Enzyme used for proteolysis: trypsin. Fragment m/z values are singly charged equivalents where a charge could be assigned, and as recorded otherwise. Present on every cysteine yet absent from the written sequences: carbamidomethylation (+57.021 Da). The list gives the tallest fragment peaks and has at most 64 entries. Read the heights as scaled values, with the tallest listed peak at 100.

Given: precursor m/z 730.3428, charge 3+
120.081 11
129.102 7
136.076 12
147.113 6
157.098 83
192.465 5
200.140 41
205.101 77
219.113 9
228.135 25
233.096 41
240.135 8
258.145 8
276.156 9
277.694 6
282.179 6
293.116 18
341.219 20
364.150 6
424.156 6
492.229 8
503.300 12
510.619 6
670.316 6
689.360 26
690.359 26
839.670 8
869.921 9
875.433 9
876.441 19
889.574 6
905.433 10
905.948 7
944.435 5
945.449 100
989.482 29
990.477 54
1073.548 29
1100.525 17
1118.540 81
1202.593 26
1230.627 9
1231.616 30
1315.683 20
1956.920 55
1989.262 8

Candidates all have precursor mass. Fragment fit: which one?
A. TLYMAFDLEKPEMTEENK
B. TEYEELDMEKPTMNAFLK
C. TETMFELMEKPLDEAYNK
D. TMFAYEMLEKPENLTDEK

D. Ion types: b and y; matched: 1 for A, 1 for B, 1 for C and 11 for D.

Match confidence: near certain, 99%
Annotated peaks: 120.081 imm F | 129.102 y1-H2O | 136.076 imm Y | 147.113 y1 | 200.140 internal NL-CO | 205.101 a2 | 219.113 internal FA | 228.135 internal NL | 233.096 b2 | 258.145 y2-H2O | 276.156 y2 | 293.116 internal YE | 364.150 internal AYE | 424.156 internal YEM | 492.229 y4 | 869.921 y14++ | 905.433 y15++ | 945.449 y8 | 1073.548 y9 | 1202.593 y10 | 1315.683 y11 | 1956.920 y16